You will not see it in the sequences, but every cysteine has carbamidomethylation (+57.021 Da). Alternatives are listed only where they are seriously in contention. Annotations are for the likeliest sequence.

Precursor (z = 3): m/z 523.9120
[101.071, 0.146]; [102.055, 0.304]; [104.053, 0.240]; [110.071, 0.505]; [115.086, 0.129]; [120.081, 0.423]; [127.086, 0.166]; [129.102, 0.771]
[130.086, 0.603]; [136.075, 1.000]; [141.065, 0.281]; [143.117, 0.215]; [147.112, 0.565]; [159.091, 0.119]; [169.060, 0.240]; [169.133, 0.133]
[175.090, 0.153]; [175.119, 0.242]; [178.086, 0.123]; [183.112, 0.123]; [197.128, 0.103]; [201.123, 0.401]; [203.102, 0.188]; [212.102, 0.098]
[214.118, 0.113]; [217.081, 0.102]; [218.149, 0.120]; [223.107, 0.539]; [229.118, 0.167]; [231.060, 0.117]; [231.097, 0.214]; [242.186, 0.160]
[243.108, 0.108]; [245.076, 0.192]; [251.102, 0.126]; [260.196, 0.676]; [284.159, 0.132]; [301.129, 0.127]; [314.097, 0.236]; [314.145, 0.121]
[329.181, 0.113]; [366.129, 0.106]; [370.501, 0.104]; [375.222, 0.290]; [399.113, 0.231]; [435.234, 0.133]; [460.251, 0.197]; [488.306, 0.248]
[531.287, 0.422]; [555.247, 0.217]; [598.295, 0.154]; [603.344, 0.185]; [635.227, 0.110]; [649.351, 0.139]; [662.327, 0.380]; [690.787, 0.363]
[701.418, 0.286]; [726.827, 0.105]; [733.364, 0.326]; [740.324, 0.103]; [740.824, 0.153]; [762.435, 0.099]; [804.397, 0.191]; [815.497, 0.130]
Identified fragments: 147.112 -> y1, 218.149 -> y2, 460.251 -> y4, 531.287 -> y5, 662.327 -> y6, 733.364 -> y7, 804.397 -> y8, 251.102 -> b2, 366.129 -> b3, 129.102 -> y1-18, 130.086 -> y1-17, 201.123 -> y2-17, 329.181 -> y3-17, 635.227 -> b6-18, 223.107 -> a2, 314.145 -> internal ANQ, 101.071 -> immonium Q, 102.055 -> immonium E, 104.053 -> immonium M, 136.075 -> immonium Y
Top candidate: SYDESALAAMANQAK - secure
Modified residues: none | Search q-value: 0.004 | Observed mass: 1568.714 Da | Order not shown by the fragments: S1-Y2, E4-L7, N12-Q13

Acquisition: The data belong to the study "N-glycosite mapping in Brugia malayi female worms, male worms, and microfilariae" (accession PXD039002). The specimen is from Brugia malayi. The study maps N-linked glycosylation sites across the proteome of the filarial parasite Brugia malayi at three host stages: adult female worms, adult male worms and microfilariae. Tryptic peptides were deglycosylated with PNGase F in 18O water, either without enrichment (total) or after Fbs1-GYR enrichment of N-glycopeptides. Each stage sample was a pooled lysate analysed in technical triplicate. Recorded for this sample: material: microfilariae; time: microfilariae; treatment: PNGase F deglycosylation in 18O water; extract: total tryptic peptides (no enrichment). Proteins were subjected to digestion with trypsin. The spectra come from Q Exactive, and fragmentation was by HCD.